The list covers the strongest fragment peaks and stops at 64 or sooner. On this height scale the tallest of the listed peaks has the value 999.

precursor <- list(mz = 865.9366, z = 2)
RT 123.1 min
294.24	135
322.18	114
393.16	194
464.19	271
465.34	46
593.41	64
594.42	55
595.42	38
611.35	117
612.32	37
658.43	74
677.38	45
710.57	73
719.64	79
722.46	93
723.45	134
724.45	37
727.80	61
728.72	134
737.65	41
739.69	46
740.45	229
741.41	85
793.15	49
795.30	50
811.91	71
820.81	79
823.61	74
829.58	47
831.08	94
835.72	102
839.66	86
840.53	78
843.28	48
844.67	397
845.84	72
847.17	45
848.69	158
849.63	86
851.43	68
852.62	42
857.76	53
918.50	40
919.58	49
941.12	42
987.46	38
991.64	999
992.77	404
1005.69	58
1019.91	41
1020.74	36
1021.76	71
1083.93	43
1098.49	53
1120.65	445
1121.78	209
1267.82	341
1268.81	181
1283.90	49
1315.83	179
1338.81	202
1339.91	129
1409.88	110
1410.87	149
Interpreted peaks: y5 (595.42) | y6 +D (710.57) | y7 +L (823.61) | y9 +PA (991.64) | y10 +E (1120.65) | y11 +F (1267.82) | y12 +A (1338.81) | y13 +A (1409.88) | b2 +(cam)-TY (322.18) | b3 +A (393.16) | b4 +A (464.19) | b5 +F (611.35) | b6 +E (740.45) | b5-18 (593.41) | b6-18 (722.46) | a2 (294.24) | b4 13C (465.34) | b5 13C (612.32) | b6 13C (741.41) | y9 13C (992.77) | y10 13C (1121.78) | y11 13C (1268.81) | y12 13C (1339.91)
Proposed sequence: (cam)-TYAAFEPALDYVVSK
Est. probability: 65%
Precursor neutral mass: 1729.859 Da

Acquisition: Sample organism: Bacillus subtilis subsp. subtilis str. 168. Proteolysis: trypsin. Fragmentation method: CID. Fragments were measured at unit resolution, so match them within 0.5 m/z.